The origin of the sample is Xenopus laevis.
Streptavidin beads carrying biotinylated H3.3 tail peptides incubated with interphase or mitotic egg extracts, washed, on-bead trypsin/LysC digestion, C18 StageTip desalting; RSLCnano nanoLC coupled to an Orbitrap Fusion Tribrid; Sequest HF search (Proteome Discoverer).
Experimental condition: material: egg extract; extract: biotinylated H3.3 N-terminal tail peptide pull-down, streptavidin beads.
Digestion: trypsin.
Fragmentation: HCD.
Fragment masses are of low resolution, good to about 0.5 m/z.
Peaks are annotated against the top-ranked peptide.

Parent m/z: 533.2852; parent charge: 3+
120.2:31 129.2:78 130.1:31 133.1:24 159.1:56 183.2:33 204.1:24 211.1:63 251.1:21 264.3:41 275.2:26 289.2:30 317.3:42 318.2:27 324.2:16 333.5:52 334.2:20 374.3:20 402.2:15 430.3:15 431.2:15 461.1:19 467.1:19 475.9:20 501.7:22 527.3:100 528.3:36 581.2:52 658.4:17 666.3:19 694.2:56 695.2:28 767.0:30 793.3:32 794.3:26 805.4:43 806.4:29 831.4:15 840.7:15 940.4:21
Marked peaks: 204.1 y2 | 317.3 y3 | 159.1 y3++ | 430.3 y4 | 527.3 y5 | 264.3 y5++ | 658.4 y6 | 805.4 y7 | 467.1 b4 | 581.2 b5 | 694.2 b6 | 793.3 b7 | 940.4 b8 | 120.2 imm(F) | 528.3 y5 isotope | 695.2 b6 isotope
Proposed peptides:
1) AEEHNIVFMPLIGK (prob. 0.99)
Calculated monoisotopic mass: 1596.8334 Da | Explained intensity: 48% | Measured neutral mass: 1596.834 Da | Stretches of unproven order: A1-H4, G13-K14